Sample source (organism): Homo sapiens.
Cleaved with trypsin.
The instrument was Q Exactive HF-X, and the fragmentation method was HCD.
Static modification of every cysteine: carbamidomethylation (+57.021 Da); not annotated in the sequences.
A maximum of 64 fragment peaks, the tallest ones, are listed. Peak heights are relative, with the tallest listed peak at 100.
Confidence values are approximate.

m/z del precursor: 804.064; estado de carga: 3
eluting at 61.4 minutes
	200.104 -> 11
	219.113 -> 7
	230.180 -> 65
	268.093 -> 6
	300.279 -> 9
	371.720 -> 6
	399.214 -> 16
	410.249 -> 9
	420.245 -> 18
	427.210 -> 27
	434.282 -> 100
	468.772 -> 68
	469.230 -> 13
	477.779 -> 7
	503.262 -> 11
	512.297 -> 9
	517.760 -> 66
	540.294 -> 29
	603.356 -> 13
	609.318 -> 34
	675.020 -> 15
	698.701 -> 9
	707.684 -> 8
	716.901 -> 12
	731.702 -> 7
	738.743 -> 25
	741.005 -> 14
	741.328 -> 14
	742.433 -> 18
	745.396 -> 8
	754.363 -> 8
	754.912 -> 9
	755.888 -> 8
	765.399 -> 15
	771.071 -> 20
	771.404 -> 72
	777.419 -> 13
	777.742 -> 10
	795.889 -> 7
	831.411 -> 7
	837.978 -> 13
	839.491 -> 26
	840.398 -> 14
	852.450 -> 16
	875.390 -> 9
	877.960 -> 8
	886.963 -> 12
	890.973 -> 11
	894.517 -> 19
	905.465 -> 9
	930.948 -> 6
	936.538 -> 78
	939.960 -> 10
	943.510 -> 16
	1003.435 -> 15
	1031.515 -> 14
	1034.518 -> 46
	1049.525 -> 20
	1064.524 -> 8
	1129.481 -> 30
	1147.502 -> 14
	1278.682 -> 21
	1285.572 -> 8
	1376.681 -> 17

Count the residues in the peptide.
Residues: 23.

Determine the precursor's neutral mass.
2409.170 Da [(m/z − 1.00728) × 3].

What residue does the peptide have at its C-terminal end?
It is arginine (R).

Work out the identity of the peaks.
434.28,y4+
840.40,y8+
469.23,y9++
1034.52,y10+
517.76,y10++
852.45,y17++
707.68,y20+++
219.11,b2+
427.21,b4+
540.29,b5+
875.39,b8+
1003.44,b9+
1147.50,b11+
1376.68,b13+
905.47,b18++
742.43,y8-H3PO4+
371.72,y8-H3PO4++
839.49,y9-H3PO4+
420.25,y9-H3PO4++
936.54,y10-H3PO4+
468.77,y10-H3PO4++
886.96,y18-H3PO4++
943.51,y19-H3PO4++
609.32,b6-H3PO4+
777.42,b8-H3PO4+
1049.53,b11-H3PO4+
1129.48,b11-H2O+
1278.68,b13-H3PO4+
939.96,b19-H3PO4++
399.21,a4+
512.30,a5+
771.40,prec-H3PO4+++
200.10,internal AQ
230.18,internal PK[+4.0251]

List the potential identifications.
FAAHIS[+79.9663]PAQGSPK[+4.0251]PPPAAS[+79.9663]PGVR[+6.0201]
Match confidence: very high
Lower-ranked matches: none